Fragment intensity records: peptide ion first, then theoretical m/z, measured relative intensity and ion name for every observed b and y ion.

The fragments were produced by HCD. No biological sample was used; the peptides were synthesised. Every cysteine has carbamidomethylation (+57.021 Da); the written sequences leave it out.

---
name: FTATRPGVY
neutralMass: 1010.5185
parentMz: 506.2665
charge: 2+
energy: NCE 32
mz_array: [182.081, 249.123, 281.150, 435.224, 577.309, 591.325, 692.373, 731.383, 763.410, 830.452, 864.457]
intensity_array: [14, 12, 2, 8, 5, 5, 24, 3, 100, 6, 40]
ann: ["y1", "b2", "y2", "y4", "b5", "y5", "y6", "b7", "y7", "b8", "y8"]

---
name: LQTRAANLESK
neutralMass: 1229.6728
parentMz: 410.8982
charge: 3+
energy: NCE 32
mz_array: [147.113, 234.145, 242.150, 363.187, 378.212, 444.749, 476.271, 495.272, 499.299, 542.791, 559.302, 570.336, 590.314, 641.373, 661.352, 732.389, 755.416]
intensity_array: [33, 100, 10, 11, 3, 3, 7, 72, 2, 3, 76, 2, 6, 3, 4, 5, 26]
ann: ["y1", "y2", "b2", "y3", "b7^2", "y8^2", "y4", "y9^2", "b4", "b10^2", "y10^2", "b5", "y5", "b6", "y6", "y7", "b7"]

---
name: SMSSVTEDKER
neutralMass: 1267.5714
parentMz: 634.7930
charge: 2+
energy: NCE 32
mz_array: [175.119, 219.080, 304.162, 306.112, 389.190, 393.144, 432.257, 438.725, 482.241, 525.757, 547.283, 591.277, 676.326, 777.374, 876.442, 963.474, 1050.506]
intensity_array: [13, 36, 3, 11, 9, 2, 22, 7, 19, 55, 13, 12, 22, 96, 33, 36, 100]
ann: ["y1", "b2", "y2", "b3", "y6^2", "b4", "y3", "y7^2", "y8^2", "y9^2", "y4", "y10^2", "y5", "y6", "y7", "y8", "y9"]

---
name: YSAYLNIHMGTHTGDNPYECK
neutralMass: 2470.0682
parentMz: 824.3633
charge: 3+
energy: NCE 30
mz_array: [251.103, 307.143, 322.140, 436.186, 485.203, 696.302, 755.308, 810.345, 823.838, 880.380, 937.401, 982.393, 993.943, 1075.475, 1083.441, 1110.994, 1154.510, 1378.569, 1509.610]
intensity_array: [59, 86, 66, 15, 14, 55, 17, 16, 100, 43, 77, 62, 79, 65, 59, 52, 22, 24, 14]
ann: ["b2", "y2", "b3", "y3", "b4", "y5", "y13^2", "y6", "y14^2", "y15^2", "y16^2", "y8", "y17^2", "y18^2", "y9", "y19^2", "y20^2", "y12", "y13"]